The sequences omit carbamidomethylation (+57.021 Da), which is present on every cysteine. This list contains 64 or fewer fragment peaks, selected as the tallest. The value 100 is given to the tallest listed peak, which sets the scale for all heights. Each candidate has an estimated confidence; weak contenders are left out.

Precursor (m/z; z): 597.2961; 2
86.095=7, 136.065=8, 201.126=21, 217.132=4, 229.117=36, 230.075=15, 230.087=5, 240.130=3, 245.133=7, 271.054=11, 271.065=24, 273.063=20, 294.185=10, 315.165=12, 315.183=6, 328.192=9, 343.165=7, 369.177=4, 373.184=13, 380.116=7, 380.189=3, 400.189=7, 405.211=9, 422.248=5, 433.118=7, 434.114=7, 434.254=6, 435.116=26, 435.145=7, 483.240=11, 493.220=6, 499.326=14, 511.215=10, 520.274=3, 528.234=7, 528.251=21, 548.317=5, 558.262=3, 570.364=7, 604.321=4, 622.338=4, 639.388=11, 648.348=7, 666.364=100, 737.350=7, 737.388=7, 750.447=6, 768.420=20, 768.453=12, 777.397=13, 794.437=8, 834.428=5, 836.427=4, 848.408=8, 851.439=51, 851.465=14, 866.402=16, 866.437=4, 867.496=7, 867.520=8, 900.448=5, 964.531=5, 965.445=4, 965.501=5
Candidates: {"GGDLGQPFQFK": 0.90}
Mods: none
Monoisotopic mass: 1192.5877 Da
Intensity explained: 35%
Backbone bonds with an ion: 6 of 10
Species: Escherichia coli
Observed mass: 1192.578 Da
Annotated peaks: Imm-L/I (86.095); b3+ (230.075); y2+ (294.185); b4+ (343.165); b5+ (400.189); y3-NH3+ (405.211); y3+ (422.248); b6-NH3+ (511.215); b6+ (528.234); y5+ (666.364); y6-NH3+ (777.397); y6+ (794.437); y7-NH3+ (834.428); y7+ (851.439); y8+ (964.531)

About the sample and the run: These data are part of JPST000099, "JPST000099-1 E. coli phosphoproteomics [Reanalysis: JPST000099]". The analysed material came from Escherichia coli. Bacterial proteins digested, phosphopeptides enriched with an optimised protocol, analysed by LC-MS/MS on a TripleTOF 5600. The sample: extract: phosphopeptide enrichment. Enzymatic digestion was performed using trypsin. Instrument used: TripleTOF 5600.